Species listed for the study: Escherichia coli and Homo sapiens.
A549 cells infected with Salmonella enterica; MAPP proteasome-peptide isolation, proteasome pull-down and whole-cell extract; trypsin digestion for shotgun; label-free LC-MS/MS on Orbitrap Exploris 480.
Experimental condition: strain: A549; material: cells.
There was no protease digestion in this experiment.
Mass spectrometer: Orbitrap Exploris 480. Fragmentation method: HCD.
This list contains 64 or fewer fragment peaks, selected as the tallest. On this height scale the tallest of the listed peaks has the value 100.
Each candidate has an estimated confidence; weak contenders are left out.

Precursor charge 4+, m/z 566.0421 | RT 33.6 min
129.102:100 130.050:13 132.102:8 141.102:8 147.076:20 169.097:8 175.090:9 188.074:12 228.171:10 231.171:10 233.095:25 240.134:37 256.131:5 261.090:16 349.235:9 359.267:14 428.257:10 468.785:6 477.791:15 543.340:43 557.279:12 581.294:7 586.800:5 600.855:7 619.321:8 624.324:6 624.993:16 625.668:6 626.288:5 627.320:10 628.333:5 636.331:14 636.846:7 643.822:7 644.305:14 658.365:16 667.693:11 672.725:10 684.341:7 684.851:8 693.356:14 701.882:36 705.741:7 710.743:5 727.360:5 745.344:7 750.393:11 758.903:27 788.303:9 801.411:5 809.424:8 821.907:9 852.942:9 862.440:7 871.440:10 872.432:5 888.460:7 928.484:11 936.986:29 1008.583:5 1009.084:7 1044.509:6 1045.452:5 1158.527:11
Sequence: MEKPASTNSDDVRDEKVKVL
Estimated confidence: 99%
Also possible: nothing close
Modified residues: none; Molecular formula: C94H161N27O35S; Monoisotopic mass: 2260.1369 Da; Precursor mass error: +1.1 ppm; Matched intensity: 44%; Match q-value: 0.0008; Taxon: Homo sapiens; Measured neutral mass: 2260.139 Da; Order not fixed by the main ion series: M1-E2, V12-V17
Assignments:
y9²⁺ 543.340
y12²⁺ 701.882
y17²⁺ 936.986
y13²⁺ 758.903
a2 233.095
y11²⁺ 658.365
y17³⁺ 624.993
b2 261.090
b6 644.305
y3 359.267
b5 557.279
y18³⁺ 667.693
y13-NH3²⁺ 750.393
KV internal 228.171
y2 231.171
y15²⁺ 852.942
y6-H2O²⁺ 349.235
PA-CO internal 141.102
y14²⁺ 809.424
y1 132.102
PA internal 169.097
y10²⁺ 600.855
y16²⁺ 888.460
PAS internal 256.131